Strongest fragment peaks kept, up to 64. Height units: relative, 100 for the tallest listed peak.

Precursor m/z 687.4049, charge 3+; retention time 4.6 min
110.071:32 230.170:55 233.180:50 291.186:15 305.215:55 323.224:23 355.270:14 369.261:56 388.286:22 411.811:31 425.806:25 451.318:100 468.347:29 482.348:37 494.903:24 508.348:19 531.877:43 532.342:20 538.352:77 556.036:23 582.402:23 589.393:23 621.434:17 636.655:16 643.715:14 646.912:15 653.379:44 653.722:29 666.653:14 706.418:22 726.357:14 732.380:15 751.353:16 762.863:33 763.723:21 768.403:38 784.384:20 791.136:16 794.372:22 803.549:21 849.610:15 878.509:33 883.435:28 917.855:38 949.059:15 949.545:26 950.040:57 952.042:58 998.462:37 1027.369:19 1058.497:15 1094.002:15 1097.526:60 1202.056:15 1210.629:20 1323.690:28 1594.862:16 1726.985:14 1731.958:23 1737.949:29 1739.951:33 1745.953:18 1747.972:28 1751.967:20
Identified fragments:
  305.215 whole tag
  369.261 b1(2+)
  425.806 b2(2+)
  451.318 y1
  482.348 b3(2+)
  531.877 b4(2+)
  538.352 y2
  589.393 b5(2+)
  646.912 b6(2+)
  653.379 y3
  768.403 y4
  883.435 y5
  998.462 y6
  1097.526 y7
  1210.629 y8
  1323.690 y9
Putative peptide: [+304.2071]-K[+304.2071]IIVDDDDSK[+304.2071] (prob. 0.99)
Molecular formula: C72[13C]21H157N15[15N]6O29 | Monoisotopic mass: 2059.1983 Da | Precursor error: -2.6 ppm | Matched intensity: 37% | Bond coverage: 9 of 9 | Taxon: Homo sapiens | Neutral mass: 2059.193 Da

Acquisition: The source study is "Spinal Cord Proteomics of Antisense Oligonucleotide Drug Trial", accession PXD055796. Sample: Homo sapiens. The sample: run type: fraction series; material: spinal cord tissue; extract: high-pH reversed-phase peptide fraction; fraction: 86. The proteins underwent trypsin digestion. Acquisition details: instrument Orbitrap Astral, fragmentation HCD.